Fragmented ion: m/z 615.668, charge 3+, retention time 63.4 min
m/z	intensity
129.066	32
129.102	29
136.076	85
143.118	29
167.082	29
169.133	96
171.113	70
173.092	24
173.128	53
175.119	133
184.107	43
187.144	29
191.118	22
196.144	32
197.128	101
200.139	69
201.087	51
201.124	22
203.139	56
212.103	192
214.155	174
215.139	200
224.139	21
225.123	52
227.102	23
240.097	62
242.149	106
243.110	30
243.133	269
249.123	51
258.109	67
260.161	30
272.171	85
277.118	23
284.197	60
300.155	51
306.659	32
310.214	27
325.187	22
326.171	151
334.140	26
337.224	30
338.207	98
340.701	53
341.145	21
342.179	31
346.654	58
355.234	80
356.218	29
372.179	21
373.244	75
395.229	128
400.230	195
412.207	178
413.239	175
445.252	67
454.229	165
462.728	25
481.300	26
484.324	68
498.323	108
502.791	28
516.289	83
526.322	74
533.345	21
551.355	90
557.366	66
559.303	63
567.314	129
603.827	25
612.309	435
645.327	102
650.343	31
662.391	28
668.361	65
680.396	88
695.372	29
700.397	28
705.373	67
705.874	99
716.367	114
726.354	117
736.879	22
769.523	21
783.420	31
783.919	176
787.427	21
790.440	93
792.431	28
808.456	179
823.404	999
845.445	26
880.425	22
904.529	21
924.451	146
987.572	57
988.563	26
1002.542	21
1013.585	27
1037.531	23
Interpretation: QILPVEQLTPNPDQPR
Confidence: near certain
Mods: none; Monoisotopic mass: 1843.9792 Da; Bonds covered: 12 of 15; Source protein: ParB-like partition protein (Pden_0007, A1AXY0); Residues: 34-49; Organism: Paracoccus denitrificans; Neutral mass: 1843.982 Da; Order taken from the database: Q1-I2, P4-V5, P12-D13
What each peak is: 175.119 (y1), 272.171 (y2), 400.230 (y3), 612.309 (y5), 306.659 (y5^2), 726.354 (y6), 823.404 (y7), 412.207 (y7^2), 924.451 (y8), 462.728 (y8^2), 1037.531 (y9), 242.149 (b2), 355.234 (b3), 551.355 (b5), 680.396 (b6), 808.456 (b7), 736.879 (y13-18^2), 224.139 (b2-18), 225.123 (b2-17), 337.224 (b3-18), 338.207 (b3-17), 533.345 (b5-18), 662.391 (b6-18), 790.440 (b7-18), 214.155 (a2), 169.133 (int PV-28), 184.107 (int PN-28), 187.144 (int LT-28), 197.128 (int PV), 212.103 (int PN), 215.139 (int LT), 240.097 (int EQ-18), 258.109 (int EQ), 310.214 (int LPV), 326.171 (int PVE), 341.145 (int PDQ), 454.229 (int PVEQ), 567.314 (int PVEQL), 668.361 (int PVEQLT)

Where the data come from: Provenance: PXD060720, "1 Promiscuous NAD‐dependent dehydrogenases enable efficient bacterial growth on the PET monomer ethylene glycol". Derived from Paracoccus denitrificans SD1. Recorded for this sample: material: cells. The peptides result from digestion with trypsin. Mass spectrometer: Orbitrap Exploris 480. Fragmentation method: HCD.